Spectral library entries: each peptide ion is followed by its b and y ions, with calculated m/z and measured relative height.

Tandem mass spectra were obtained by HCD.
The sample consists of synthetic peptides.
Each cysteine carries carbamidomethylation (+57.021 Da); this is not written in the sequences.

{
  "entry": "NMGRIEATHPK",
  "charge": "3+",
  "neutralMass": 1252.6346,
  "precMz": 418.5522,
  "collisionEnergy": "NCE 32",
  "MZ": [147.1128, 191.1159, 244.1656, 246.0907, 381.2245, 476.2722, 482.2722, 504.7829, 553.3093, 570.3032, 682.3519],
  "rel": [51, 5, 100, 3, 7, 7, 6, 78, 17, 21, 6],
  "assignment": ["y1", "y3^2", "y2", "b2", "y3", "y8^2", "y4", "y9^2", "y5", "y10^2", "y6"]
}

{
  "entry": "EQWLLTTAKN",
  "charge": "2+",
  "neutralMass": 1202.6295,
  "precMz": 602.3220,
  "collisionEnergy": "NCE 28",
  "MZ": [133.0608, 258.1085, 261.1557, 332.1928, 433.2405, 444.1878, 473.7715, 534.2882, 536.2953, 537.8007, 557.2719, 647.3723, 670.3559, 760.4564, 771.4036, 943.4883, 946.5356],
  "rel": [14, 62, 25, 17, 33, 26, 13, 96, 1, 2, 11, 100, 5, 54, 2, 2, 81],
  "assignment": ["y1", "b2", "y2", "y3", "y4", "b3", "y8^2", "y5", "b9^2", "y9^2", "b4", "y6", "b5", "y7", "b6", "b8", "y8"]
}

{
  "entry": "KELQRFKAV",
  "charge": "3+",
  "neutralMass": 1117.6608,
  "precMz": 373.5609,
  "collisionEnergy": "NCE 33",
  "MZ": [118.0863, 189.1234, 258.1448, 317.2183, 371.2289, 374.7269, 401.7321, 431.2689, 464.2867, 465.7796, 495.7902, 501.2982, 620.3879, 748.4464, 802.4570, 861.5305],
  "rel": [70, 46, 4, 11, 5, 8, 10, 32, 8, 7, 36, 6, 22, 60, 100, 11],
  "assignment": ["y1", "y2", "b2", "y3", "b3", "y6^2", "b6^2", "y7^2", "y4", "b7^2", "y8^2", "b8^2", "y5", "y6", "b6", "y7"]
}

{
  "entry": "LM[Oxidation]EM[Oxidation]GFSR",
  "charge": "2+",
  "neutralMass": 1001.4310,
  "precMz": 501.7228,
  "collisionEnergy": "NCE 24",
  "MZ": [175.1190, 261.1267, 262.1510, 307.1418, 371.6631, 390.1693, 409.2194, 445.1808, 466.2408, 537.2047, 594.2262, 613.2762, 741.2946, 742.3188, 828.3267, 889.3542],
  "rel": [4, 40, 9, 1, 3, 9, 3, 45, 21, 5, 1, 18, 2, 100, 1, 15],
  "assignment": ["y1", "b2", "y2", "y5^2", "y6^2", "b3", "y3", "y7^2", "y4", "b4", "b5", "y5", "b6", "y6", "b7", "y7"]
}

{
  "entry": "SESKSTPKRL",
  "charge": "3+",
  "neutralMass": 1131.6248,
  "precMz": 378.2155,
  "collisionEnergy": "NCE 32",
  "MZ": [132.1019, 217.0819, 257.1790, 288.2030, 351.2189, 415.2664, 416.2980, 458.7823, 513.3508, 523.3036, 614.3984, 701.4304],
  "rel": [2, 20, 15, 9, 4, 10, 21, 19, 61, 5, 26, 100],
  "assignment": ["y1", "b2", "y4^2", "y2", "y6^2", "y7^2", "y3", "y8^2", "y4", "y9^2", "y5", "y6"]
}

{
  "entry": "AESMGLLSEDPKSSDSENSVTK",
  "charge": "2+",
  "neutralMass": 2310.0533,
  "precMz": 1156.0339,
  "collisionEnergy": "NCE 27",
  "MZ": [201.0870, 248.1605, 288.1190, 347.2289, 434.2609, 476.1810, 548.3038, 589.2650, 639.8123, 702.3491, 764.3785, 789.3811, 805.3630, 861.9050, 879.4054, 918.4237, 918.4471, 946.9578, 966.4374, 1012.4781, 1032.4573, 1033.4507, 1053.4695, 1055.9940, 1082.9812, 1278.6172, 1345.6304, 1393.6442, 1522.6868, 1547.6893, 1609.7188, 1722.8029],
  "rel": [4, 12, 4, 3, 2, 6, 4, 16, 4, 12, 14, 4, 4, 9, 4, 7, 7, 7, 8, 5, 2, 33, 12, 15, 3, 100, 3, 14, 6, 5, 19, 9],
  "assignment": ["b2", "y2", "b3", "y3", "y4", "b5", "y5", "b6", "y12^2", "b7", "y7", "b8", "y15^2", "y16^2", "y8", "b9", "y17^2", "y18^2", "y9", "y19^2", "b20^2", "b10", "y10", "y20^2", "b21^2", "y12", "b13", "y13", "y14", "b15", "y15", "y16"]
}

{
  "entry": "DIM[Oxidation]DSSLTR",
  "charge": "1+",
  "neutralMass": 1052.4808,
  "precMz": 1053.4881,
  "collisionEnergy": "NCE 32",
  "MZ": [175.1190, 276.1666, 389.2507, 563.3148, 678.3417, 938.4612],
  "rel": [26, 4, 5, 100, 8, 10],
  "assignment": ["y1", "y2", "y3", "y5", "y6", "y8"]
}

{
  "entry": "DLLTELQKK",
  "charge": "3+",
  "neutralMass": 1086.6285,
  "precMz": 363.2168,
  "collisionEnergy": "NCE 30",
  "MZ": [147.1128, 229.1183, 275.2078, 323.2001, 373.7240, 403.2664, 430.2660, 516.3504, 645.3930, 746.4407],
  "rel": [42, 31, 40, 6, 76, 25, 39, 70, 84, 100],
  "assignment": ["y1", "b2", "y2", "y5^2", "y6^2", "y3", "y7^2", "y4", "y5", "y6"]
}

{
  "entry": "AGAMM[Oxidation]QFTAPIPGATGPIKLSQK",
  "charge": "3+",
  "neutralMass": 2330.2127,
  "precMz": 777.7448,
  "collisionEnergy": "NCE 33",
  "MZ": [129.0659, 147.1128, 200.1030, 331.1435, 362.2034, 435.7740, 475.2875, 478.1789, 486.2979, 521.8164, 550.3271, 598.8535, 603.3824, 606.2374, 703.9219, 739.4405, 753.3058, 813.5193, 854.3535, 870.5407, 925.3906, 971.5884, 1042.6255, 1099.6470, 1135.5275, 1196.6997, 1406.8365],
  "rel": [2, 12, 9, 4, 7, 4, 7, 4, 4, 4, 5, 100, 6, 4, 11, 4, 6, 12, 5, 11, 17, 13, 4, 11, 5, 51, 7],
  "assignment": ["b2", "y1", "b3", "b4", "y3", "y8^2", "y4", "b5", "y9^2", "y10^2", "y11^2", "y12^2", "y5", "b6", "y14^2", "y15^2", "b7", "y7", "b8", "y8", "b9", "y9", "y10", "y11", "b11", "y12", "y14"]
}